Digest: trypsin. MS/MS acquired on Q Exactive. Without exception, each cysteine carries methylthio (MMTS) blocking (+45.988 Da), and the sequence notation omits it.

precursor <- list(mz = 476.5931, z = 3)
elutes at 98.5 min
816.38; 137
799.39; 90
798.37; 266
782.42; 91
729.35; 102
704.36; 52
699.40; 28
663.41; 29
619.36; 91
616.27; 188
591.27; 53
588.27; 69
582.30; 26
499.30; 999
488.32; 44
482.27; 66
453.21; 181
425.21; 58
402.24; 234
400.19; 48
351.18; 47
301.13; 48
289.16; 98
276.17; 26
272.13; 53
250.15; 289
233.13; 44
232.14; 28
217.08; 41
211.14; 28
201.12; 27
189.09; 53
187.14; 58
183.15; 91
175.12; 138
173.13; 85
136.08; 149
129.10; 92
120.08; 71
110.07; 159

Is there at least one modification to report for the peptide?
Modifications to report: none.

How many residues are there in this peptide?
Length: 12 residues.

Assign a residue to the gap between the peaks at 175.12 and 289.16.
Here the gap is 114.04, a match for asparagine (N) with its residue mass of 114.04.

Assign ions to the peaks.
y4 (499.30), y4 2+ (250.15), b7-H2O (798.37), y3 (402.24), b5 (616.27), b4 (453.21), Imm-H (110.07), Imm-Y (136.08), y1 (175.12), b7 (816.38), b6 (729.35), y2 (289.16), internal-IP-CO (183.15), internal-IS-CO (173.13), a5 (588.27), y4-NH3 (482.27), a4 (425.21), a2 (189.09), y2-NH3 (272.13), internal-VHY (400.19), internal-HY (301.13), b2 (217.08), internal-IP (211.14), internal-IS (201.12)

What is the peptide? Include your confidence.
SEVHYISIPLNR (confidence 99%)

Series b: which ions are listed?
b2, b4, b5, b6 and b7.

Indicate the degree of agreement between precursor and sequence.
The expected m/z is 476.5929, making the error +0.4 ppm.